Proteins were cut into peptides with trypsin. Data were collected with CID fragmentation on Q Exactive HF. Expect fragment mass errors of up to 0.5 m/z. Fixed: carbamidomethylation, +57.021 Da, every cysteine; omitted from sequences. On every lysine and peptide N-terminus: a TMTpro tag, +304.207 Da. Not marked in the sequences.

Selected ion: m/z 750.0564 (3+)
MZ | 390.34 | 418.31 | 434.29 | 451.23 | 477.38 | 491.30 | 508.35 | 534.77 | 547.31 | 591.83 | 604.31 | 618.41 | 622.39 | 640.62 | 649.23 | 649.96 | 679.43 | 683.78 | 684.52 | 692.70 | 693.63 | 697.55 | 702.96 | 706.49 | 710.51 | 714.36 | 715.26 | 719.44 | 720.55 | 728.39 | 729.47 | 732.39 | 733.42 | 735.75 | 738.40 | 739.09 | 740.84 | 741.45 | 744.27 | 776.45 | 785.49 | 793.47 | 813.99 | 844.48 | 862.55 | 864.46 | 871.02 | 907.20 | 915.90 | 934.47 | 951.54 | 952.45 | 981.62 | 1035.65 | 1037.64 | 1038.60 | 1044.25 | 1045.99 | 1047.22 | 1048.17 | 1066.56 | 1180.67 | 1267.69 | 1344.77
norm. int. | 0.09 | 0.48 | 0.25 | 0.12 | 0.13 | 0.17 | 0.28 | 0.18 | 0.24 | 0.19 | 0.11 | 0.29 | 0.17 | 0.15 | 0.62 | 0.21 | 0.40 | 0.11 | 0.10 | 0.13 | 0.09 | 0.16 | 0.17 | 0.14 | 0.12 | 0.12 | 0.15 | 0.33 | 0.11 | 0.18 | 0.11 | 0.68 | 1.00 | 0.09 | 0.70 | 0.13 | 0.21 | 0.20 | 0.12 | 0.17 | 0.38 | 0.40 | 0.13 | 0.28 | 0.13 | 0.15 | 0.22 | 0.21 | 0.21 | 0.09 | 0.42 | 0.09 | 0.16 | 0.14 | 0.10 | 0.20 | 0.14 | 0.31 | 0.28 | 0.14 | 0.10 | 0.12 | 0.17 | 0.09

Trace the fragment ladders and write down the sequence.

Since the precursor at m/z 750.0564 has charge 3+, its neutral mass is 2247.147 Da.

y series, read from the C-terminus, beginning at water plus a proton (19.018):
y1 451.23: +432.21 = K(+304.21)
y2 508.35: +57.12 = G
y3 622.39: +114.04 = N
y4 679.43: +57.04 = G
y5 793.47: +114.04 = N
y6 864.46: +70.99 = A
y7 951.54: +87.08 = S
y8 1066.56: +115.02 = D
y9 1180.67: +114.11 = N
y10 1267.69: +87.02 = S
Taking the last y ion from MH+ leaves 980.46 = a gap (residues unknown)

b series read N-terminus first; origin at a proton (1.007):
b1 418.31: +417.30 = L/I with the terminal +304.21
b ion 844.48: +426.17 = a gap (residues unknown)
b ion 981.62: +137.14 = H

These singly charged ions give only part of the sequence: L[426.17 Da]HSNDSANGNGK. I and L are not distinguished.

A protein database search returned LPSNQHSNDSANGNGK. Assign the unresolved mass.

426.17: PSNQ, 426.186 by calculation
The peptide's calculated mass is 2247.149 Da.

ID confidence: 99%
Fragment assignments: 649.23 is b9++ | 418.31 is b1 | 951.54 is y7 | 679.43 is y4 | 793.47 is y5 | 785.49 is b12++ | 719.44 is b11-H2O++ | 508.35 is y2 | 844.48 is b5 | 434.29 is y1-NH3 | 871.02 is b14++ | 915.90 is y15++ | 591.83 is b8++ | 534.77 is b7++ | 728.39 is b11++ | 776.45 is y5-NH3 or b12-H2O++ | 702.96 is y11++ | 491.30 is y2-NH3 or b6++ | 1267.69 is y10 | 622.39 is y3 | 981.62 is b6 | 864.46 is y6 | 813.99 is b13++ | 451.23 is y1 | 1180.67 is y9 | 744.27 is precursor-H2O+++ | 1066.56 is y8 | 934.47 is y7-NH3 | 390.34 is a1 | 952.45 is y7 isotope